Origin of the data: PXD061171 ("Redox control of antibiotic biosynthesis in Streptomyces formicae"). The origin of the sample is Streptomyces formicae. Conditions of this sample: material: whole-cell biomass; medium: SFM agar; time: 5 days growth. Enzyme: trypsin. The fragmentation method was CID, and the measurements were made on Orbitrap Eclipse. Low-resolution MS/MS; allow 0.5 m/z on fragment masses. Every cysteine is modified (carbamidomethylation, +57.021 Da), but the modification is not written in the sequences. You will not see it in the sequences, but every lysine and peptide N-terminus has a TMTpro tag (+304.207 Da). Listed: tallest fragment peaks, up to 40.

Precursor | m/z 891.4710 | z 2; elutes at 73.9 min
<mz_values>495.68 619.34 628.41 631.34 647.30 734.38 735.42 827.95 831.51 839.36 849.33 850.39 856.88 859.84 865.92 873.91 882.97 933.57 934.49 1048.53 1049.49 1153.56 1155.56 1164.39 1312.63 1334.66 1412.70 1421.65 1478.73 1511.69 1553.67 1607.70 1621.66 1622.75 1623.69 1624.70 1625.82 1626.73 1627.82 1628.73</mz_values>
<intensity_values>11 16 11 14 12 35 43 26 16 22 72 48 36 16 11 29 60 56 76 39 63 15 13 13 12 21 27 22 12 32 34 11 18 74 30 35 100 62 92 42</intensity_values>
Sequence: GSGIDDSAFSAVVPR
Confidence: 0.90
Runners-up: none
Monoisotopic mass: 1780.9280 Da
Explained intensity: 23%
Organism: Streptomyces formicae
Observed mass: 1780.927 Da
Peak labels:
628.41,y6
933.57,y9
1048.53,y10
619.34,b4
734.38,b5
849.33,b6
1312.63,b11
1607.70,b14
831.51,b6-H2O
850.39,b6 13C